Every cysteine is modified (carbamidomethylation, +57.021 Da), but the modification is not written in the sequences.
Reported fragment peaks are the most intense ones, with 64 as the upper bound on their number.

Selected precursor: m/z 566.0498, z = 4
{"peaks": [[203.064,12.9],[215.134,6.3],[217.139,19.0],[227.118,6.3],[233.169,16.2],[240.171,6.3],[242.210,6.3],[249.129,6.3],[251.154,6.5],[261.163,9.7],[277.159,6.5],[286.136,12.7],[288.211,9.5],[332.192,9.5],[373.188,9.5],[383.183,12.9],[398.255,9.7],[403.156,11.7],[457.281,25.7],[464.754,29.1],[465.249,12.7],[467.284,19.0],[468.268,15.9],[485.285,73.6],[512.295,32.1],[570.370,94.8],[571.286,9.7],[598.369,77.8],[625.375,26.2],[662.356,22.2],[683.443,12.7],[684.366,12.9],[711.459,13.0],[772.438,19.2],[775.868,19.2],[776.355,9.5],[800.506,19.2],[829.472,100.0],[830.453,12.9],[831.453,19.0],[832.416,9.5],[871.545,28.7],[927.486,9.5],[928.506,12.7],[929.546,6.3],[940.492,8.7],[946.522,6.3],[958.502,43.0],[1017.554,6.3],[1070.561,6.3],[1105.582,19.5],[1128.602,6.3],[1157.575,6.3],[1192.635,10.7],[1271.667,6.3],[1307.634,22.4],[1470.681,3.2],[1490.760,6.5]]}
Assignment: RAGLSIIGDADSFEGFISHLR
Confidence in the match: almost certain, 99%
Also possible: n/a
Formula: C100H157N29O31
Calculated monoisotopic mass: 2260.1600 Da
Precursor error: +4.4 ppm
Bonds covered: 11 of 20
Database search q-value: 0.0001
Species: Oncorhynchus mykiss
Observed mass: 2260.170 Da
Residues the ladder does not order: R1-L4, G8-A10, D11-S12, S18-R21
Explained peaks: 829.472 is y7; 570.370 is a6; 598.369 is b6; 485.285 is b5; 958.502 is y8; 512.295 is y4; 625.375 is y5; 1307.634 is y11; 1105.582 is y9; 772.438 is y6; 775.868 is y14++; 711.459 is b7; 398.255 is b4; 832.416 is y15++; 940.492 is y8-H2O; 277.159 is y7+++

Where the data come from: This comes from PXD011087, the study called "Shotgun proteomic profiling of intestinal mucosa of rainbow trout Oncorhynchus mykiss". Taxonomy: Oncorhynchus mykiss. Sample details: material: posterior intestinal mucosa; treatment: Yersinia ruckeri biotype 1 (CSF007-82) bath exposure; time: 3 days post exposure; extract: FASP tryptic digest. Peptides were generated by digestion with trypsin. Instrument = TripleTOF 5600.